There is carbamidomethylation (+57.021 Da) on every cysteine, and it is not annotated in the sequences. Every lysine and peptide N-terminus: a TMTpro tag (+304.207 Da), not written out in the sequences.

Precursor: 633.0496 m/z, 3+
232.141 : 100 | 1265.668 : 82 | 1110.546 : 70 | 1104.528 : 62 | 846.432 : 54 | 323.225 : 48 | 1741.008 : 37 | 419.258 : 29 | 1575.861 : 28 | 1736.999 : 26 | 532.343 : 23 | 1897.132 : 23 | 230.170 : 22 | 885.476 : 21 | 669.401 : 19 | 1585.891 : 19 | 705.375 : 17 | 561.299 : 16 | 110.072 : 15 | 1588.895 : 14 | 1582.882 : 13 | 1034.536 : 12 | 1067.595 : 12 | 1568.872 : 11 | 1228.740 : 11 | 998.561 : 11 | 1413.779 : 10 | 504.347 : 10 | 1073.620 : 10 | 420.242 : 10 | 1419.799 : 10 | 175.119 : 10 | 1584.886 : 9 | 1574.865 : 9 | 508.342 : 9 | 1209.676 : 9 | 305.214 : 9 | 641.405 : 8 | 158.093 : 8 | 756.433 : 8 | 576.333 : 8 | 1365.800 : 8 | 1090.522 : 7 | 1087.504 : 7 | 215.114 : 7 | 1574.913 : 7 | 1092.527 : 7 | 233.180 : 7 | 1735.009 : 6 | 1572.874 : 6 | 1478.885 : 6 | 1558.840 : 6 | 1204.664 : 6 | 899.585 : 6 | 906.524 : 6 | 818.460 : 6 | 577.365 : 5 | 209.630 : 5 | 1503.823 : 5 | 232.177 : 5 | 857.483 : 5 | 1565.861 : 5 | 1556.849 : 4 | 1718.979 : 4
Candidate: LNHSEKEK
Conf.: tentative
Could also be: none
Ions assigned: {"1228.74": "y5", "1365.80": "y6", "532.34": "b2", "669.40": "b3", "756.43": "b4", "885.48": "b5", "504.35": "a2", "641.41": "a3", "857.48": "a5", "1897.13": "precursor", "110.07": "immonium H", "305.21": "whole tag"}

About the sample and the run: The sample comes from Homo sapiens. Protease for the digest: trypsin. Measurements were performed with Q Exactive HF-X as the instrument. Fragment m/z values are singly charged equivalents where a charge could be assigned, and as recorded otherwise.